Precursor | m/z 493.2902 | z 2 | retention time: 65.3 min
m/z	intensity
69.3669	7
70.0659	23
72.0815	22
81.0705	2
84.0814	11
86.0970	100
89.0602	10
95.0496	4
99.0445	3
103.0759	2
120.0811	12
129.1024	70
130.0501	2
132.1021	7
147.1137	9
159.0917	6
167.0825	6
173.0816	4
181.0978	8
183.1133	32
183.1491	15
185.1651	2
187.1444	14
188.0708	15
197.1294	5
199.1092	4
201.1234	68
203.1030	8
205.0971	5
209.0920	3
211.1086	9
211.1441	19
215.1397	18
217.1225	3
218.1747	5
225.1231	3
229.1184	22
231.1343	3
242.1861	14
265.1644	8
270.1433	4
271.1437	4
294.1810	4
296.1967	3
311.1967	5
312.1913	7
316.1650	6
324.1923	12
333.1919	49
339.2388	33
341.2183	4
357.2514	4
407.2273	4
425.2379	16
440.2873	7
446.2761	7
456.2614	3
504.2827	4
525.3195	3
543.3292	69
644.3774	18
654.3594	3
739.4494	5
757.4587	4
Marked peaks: [(70.0659, "imm. P"), (72.0815, "imm. V"), (84.0814, "imm. K-NH3"), (86.0970, "imm. L/I"), (159.0917, "imm. W"), (181.0978, "int. TP-H2O"), (183.1491, "int. PL-CO"), (187.1444, "int. LT-CO"), (197.1294, "int. LT-H2O"), (199.1092, "int. TP"), (201.1234, "a2"), (205.0971, "y1"), (211.1086, "b2-H2O"), (211.1441, "int. PL"), (215.1397, "int. LT"), (229.1184, "b2"), (242.1861, "int. LK"), (294.1810, "int. LTP-H2O"), (312.1913, "int. LTP"), (316.1650, "y2-NH3"), (324.1923, "b3-H2O"), (333.1919, "y2"), (339.2388, "int. PLK"), (425.2379, "b4-H2O"), (440.2873, "int. TPLK"), (446.2761, "y3"), (525.3195, "y4-H2O"), (543.3292, "y4"), (644.3774, "y5"), (739.4494, "y6-H2O"), (757.4587, "y6")]
Peptide matches:
* EVLTPLKW (prob. 99%)
Mods: none
Formula: C48H76N10O12
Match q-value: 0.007
Source protein: Amelogenin, X isoform (AMELX, Q99217)
Position in protein: 34-41
Residues whose order the peaks leave open: E1-V2

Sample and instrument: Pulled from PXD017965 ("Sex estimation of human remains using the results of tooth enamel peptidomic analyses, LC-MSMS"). Sample source (organism): Homo sapiens. The study tests whether LC-MS/MS peptidomics of tooth enamel can estimate the sex of human remains by detecting X- and Y-chromosome amelogenin peptides. Teeth from 23 individuals of different archaeological age, preservation state and tooth generation (deciduous and permanent) were acid-etched and analysed. Two teeth were etched three times in succession; the others were etched once. The sample: material: tooth enamel (archaeological remains). Keep in mind that nobody digested this sample with a protease before measuring it. Acquisition instrument: Q Exactive.